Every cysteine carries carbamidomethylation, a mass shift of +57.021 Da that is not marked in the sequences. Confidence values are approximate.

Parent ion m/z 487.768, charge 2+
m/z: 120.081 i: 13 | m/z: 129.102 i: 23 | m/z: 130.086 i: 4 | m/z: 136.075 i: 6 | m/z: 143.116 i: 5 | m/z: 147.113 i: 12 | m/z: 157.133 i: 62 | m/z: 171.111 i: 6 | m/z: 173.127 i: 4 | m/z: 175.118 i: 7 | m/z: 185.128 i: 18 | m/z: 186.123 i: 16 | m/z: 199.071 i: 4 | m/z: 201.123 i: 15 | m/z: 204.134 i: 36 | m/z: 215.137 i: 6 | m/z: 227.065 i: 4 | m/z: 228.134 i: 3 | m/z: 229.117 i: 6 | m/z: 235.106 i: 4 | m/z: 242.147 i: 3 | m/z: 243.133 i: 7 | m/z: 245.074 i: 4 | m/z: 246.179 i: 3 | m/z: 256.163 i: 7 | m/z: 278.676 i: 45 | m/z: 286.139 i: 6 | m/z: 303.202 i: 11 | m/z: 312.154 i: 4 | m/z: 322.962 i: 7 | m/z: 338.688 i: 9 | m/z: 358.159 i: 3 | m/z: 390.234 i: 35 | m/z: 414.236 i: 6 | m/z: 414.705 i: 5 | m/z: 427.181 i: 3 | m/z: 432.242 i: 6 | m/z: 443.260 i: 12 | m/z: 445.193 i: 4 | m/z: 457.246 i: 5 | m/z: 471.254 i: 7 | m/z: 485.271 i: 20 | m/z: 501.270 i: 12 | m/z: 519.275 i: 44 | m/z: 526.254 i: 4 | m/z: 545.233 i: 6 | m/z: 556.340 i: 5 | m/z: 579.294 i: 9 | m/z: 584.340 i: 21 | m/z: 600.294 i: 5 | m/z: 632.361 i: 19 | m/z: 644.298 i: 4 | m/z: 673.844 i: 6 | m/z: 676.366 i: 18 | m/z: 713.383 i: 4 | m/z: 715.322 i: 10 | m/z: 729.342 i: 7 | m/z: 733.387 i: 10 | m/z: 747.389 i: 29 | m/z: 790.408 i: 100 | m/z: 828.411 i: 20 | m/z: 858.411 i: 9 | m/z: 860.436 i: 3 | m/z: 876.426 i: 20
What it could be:
1. ALGGPFGEVK (0.98)
Modifications: none; Elemental formula: C45H71N11O13; Calculated mass: 973.5233 Da; Explained intensity: 39%; Bonds covered: 6 of 9; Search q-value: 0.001
Labelled peaks:
imm F 120.081
y1-18 129.102
y1-17 130.086
y1 147.113
a2 157.133
b2 185.128
internal LGG 228.134
b3 242.147
y2 246.179
internal GEV 286.139
y6^2+ 338.688
y4-18 414.236
y4 432.242
y6 676.366
b8 729.342
y7 733.387
y8 790.408
b9 828.411

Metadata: The enzyme used for digestion was trypsin. Spectra were recorded on LTQ Orbitrap Elite using HCD fragmentation.